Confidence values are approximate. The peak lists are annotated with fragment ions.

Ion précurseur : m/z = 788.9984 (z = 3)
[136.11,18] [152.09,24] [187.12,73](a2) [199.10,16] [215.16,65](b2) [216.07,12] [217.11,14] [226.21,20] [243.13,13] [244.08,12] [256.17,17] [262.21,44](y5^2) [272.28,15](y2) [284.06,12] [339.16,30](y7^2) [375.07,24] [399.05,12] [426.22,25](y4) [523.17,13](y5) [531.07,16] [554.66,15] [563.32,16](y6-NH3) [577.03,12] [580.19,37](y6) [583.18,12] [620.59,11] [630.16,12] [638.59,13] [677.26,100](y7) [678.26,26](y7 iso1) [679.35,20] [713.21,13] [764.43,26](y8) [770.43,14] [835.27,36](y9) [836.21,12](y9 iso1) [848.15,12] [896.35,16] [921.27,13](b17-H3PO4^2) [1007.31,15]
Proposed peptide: TLLPWDS[Phospho]DES[Phospho]PEASPGPPGPR
Posterior probability: 0.90
Competing matches: T[Phospho]LLPWDSDES[Phospho]PEASPGPPGPR (0.05)
Mods: phosphorylation on S7 and phosphorylation on S10 | Molecular formula: C97H147N25O40P2 | Bond coverage: 8 of 20 | Source protein: Histone-lysine N-methyltransferase 2B (Kmt2b, O08550) | Location: 1031-1051 | Protein's organism: Mus musculus | Observed mass: 2363.973 Da | Order taken from the database: T1-L2, L3-E12, P18-G19, P20-R21

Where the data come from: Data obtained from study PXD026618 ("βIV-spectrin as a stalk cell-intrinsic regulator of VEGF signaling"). The material is from Mus musculus. Sample details: material: endothelial cells; extract: phosphopeptide enrichment, TiO2. The instrument used was Orbitrap Fusion Lumos. Expect fragment mass errors of up to 0.5 m/z.